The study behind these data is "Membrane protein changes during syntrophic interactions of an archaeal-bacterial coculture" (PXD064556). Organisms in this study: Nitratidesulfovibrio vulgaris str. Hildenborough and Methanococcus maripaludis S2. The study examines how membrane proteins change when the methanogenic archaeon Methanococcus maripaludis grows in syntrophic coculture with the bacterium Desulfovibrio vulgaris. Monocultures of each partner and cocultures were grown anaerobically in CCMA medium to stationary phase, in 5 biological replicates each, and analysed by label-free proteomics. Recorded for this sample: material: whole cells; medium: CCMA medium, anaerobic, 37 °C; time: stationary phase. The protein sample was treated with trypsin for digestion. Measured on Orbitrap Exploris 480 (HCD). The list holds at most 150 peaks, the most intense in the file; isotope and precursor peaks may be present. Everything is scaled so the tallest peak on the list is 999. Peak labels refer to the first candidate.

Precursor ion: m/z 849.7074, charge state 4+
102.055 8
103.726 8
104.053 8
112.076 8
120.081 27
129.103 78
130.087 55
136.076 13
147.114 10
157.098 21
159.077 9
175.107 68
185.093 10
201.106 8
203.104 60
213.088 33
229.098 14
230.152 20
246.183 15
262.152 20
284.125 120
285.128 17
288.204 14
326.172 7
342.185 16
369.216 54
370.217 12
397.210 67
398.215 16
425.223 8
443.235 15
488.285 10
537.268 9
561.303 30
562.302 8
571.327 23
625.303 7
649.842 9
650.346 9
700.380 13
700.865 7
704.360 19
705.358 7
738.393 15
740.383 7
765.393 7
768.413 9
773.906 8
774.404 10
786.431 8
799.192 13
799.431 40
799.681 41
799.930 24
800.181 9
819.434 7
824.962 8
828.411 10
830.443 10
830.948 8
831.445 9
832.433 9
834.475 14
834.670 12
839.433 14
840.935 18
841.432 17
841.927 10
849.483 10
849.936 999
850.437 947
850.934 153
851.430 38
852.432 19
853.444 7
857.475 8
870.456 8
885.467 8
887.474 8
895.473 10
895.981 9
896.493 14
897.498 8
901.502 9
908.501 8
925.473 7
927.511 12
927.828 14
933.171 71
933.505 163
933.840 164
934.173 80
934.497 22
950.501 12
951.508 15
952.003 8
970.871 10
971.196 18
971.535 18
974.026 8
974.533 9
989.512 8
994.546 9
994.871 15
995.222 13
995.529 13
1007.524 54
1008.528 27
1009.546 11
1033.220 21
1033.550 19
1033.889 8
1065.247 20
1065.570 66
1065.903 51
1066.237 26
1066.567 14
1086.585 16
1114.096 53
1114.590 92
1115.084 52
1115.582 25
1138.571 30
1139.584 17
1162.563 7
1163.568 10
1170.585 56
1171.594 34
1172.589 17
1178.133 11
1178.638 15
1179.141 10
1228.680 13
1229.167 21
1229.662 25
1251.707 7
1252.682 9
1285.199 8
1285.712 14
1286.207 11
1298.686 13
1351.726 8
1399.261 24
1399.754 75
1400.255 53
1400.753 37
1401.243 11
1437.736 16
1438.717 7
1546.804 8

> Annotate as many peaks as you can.
102.055 imm. E
104.053 imm. M
120.081 imm. F
136.076 imm. Y
175.107 a2
185.093 b2-H2O
203.104 b2
284.125 int. PDA
285.128 int. PDA isotope
288.204 y2
326.172 int. PEV
342.185 int. LPM
397.210 int. PDAL
398.215 int. PDAL isotope
443.235 int. PMLT
488.285 y4
571.327 int. PMLTK
625.303 int. PDALPM
649.842 y11++
650.346 y11++ isotope
700.380 y12++
704.360 y6
705.358 y6 isotope
765.393 y13-NH3++
773.906 y13++
774.404 y13++ isotope
819.434 y21+++
830.443 y14++
830.948 y14++ isotope
831.445 y14++ 2nd isotope
933.171 y24+++
933.505 y24+++ isotope
933.840 y24+++ 2nd isotope
934.173 y24+++ 3rd isotope
950.501 y8
951.508 y16++
952.003 y16++ isotope
970.871 y25+++
989.512 y9-H2O
994.546 y26+++
1007.524 y9
1008.528 y9 isotope
1065.247 y28+++
1065.570 y18++
1114.096 y19++
1114.590 y19++ isotope
1115.084 y19++ 2nd isotope
1115.582 y19++ 3rd isotope
1170.585 y10
1171.594 y10 isotope
1172.589 y10 2nd isotope
1178.133 y20++
1178.638 y20++ isotope
1179.141 y20++ 2nd isotope
1228.680 y21++
1285.199 y22++
1298.686 y11
1399.261 y24++
1399.754 y12
1400.753 y12 isotope
1546.804 y13

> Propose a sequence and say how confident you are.
TTPDALPMLTKPEVIELFTKYGVFSEAELR (0.99)

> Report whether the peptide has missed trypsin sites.
Yes: after K20 (1 in all).